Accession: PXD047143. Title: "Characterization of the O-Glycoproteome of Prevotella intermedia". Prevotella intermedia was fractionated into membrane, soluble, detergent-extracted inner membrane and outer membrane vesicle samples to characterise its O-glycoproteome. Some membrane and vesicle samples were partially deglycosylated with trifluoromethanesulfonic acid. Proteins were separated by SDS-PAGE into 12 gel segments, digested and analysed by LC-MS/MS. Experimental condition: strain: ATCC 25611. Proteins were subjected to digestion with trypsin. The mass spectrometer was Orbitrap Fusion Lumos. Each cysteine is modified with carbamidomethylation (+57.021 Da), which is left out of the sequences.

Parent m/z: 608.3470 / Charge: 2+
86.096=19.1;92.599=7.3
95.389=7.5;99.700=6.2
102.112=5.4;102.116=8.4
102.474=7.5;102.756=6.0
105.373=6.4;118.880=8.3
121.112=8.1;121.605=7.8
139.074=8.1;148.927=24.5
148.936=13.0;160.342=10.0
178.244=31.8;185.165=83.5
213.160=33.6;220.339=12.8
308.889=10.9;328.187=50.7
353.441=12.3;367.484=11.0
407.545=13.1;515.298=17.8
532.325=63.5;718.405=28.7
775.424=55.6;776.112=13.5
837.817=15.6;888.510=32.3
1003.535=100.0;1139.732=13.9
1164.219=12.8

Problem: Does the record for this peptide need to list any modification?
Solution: Modifications to report: none.

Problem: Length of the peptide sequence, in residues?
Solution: 10 residues.

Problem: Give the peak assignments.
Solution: y4 = 532.33, y5 = 718.41, y6 = 775.42, y7 = 888.51, y8 = 1003.54, b2 = 213.16, b3 = 328.19, y4-NH3 = 515.30, a2 = 185.17, imm L/I = 86.10

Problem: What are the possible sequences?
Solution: LVDLGWPLFR
Est. probability: 0.99

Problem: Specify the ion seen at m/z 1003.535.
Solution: Identity of m/z 1003.535: y8 - the last 8 residues (DLGWPLFR), charge 1+.

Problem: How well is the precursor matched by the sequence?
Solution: Since the calculated m/z is 608.3479, the error works out to -1.4 ppm.